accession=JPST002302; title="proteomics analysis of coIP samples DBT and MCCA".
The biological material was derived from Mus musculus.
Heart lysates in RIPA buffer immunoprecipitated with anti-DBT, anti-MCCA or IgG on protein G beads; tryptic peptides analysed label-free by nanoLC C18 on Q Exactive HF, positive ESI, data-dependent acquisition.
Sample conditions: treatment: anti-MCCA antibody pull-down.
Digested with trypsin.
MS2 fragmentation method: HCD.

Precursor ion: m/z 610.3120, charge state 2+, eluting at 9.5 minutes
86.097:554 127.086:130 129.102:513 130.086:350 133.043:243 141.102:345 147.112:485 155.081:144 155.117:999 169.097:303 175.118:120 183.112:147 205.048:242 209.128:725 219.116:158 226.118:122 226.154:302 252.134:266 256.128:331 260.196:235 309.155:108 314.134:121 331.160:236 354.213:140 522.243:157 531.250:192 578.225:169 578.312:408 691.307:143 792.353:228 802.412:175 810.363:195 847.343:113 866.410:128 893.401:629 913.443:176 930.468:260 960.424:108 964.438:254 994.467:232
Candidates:
* [Delta:H(2)C(2)]-AKQDM[Oxidation]AC[Carbamidomethyl]LLK [probable, 85%]
Modified residues: an acetaldehyde adduct on the N-terminus, oxidation on M5 and carbamidomethylation on C7; Precursor mass error: -0.5 ppm; Matched intensity: 46%; Bond coverage: 5 of 9; Residues the ladder does not order: A1-K2, D4-C7
Peak identities:
86.097 554 immonium L/I
127.086 130 ?
129.102 513 y1-H2O+
130.086 350 y1-NH3+
133.043 243 immonium C(cam)
141.102 345 ?
147.112 485 y1+
155.081 144 ?
155.117 999 ?
169.097 303 ?
175.118 120 ?
183.112 147 ?
205.048 242 ?
209.128 725 b2-NH3+
219.116 158 ?
226.118 122 ?
226.154 302 b2+
252.134 266 ?
256.128 331 ?
260.196 235 y2+
309.155 108 ?
314.134 121 ?
331.160 236 ?
354.213 140 b3+
522.243 157 ?
531.250 192 ?
578.225 169 ?
578.312 408 prec-CH4SO++
691.307 143 ?
792.353 228 ?
802.412 175 y7-CH4SO+
810.363 195 ?
847.343 113 b7+
866.410 128 y7+
893.401 629 ?
913.443 176 ?
930.468 260 y8-CH4SO+
960.424 108 b8+
964.438 254 ?
994.467 232 y8+